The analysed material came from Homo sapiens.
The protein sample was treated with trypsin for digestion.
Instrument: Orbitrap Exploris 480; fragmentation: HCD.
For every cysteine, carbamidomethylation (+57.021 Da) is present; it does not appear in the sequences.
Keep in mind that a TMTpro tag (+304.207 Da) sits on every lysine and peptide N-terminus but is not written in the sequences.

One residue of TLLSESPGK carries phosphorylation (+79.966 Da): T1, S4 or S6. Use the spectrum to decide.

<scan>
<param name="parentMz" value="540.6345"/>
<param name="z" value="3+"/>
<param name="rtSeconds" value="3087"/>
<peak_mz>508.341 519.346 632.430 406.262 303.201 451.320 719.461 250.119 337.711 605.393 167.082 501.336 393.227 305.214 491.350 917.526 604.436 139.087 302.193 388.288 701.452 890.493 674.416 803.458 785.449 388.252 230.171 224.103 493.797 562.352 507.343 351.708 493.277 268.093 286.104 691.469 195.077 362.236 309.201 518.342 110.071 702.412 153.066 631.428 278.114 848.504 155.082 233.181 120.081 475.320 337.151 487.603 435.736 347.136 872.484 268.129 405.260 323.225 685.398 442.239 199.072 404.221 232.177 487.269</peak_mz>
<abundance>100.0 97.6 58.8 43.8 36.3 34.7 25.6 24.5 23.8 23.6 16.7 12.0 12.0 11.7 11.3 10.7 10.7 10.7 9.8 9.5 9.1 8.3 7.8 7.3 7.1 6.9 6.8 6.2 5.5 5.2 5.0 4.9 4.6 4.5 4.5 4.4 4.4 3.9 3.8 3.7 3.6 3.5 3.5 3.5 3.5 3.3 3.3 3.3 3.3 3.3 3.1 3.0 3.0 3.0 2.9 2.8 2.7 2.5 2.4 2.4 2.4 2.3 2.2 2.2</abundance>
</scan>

The signal assigned to b4 at 719.461 and b5 at 848.504 is compatible with S6 and not with S4. S6 fits b1 at 406.262, b2 at 519.346 and b3 at 632.430; the alternative, T1, fails to. The modification is located at S6, i.e. TLLSES[Phospho]PGK.

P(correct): 99%
Interpreted peaks:
y1: 451.320
y2: 508.341
y3: 605.393
y3 2+: 303.201
b1: 406.262
b2: 519.346
b3: 632.430
b4: 719.461
b5: 848.504
y4-H3PO4: 674.416
y4-H3PO4 2+: 337.711
y5-H3PO4: 803.458
y6-H3PO4: 890.493
b2-H2O: 501.336
b4-H2O: 701.452
b6-H3PO4: 917.526
a2: 491.350
a3: 604.436
a4: 691.469
int PG: 155.082
whole tag: 305.214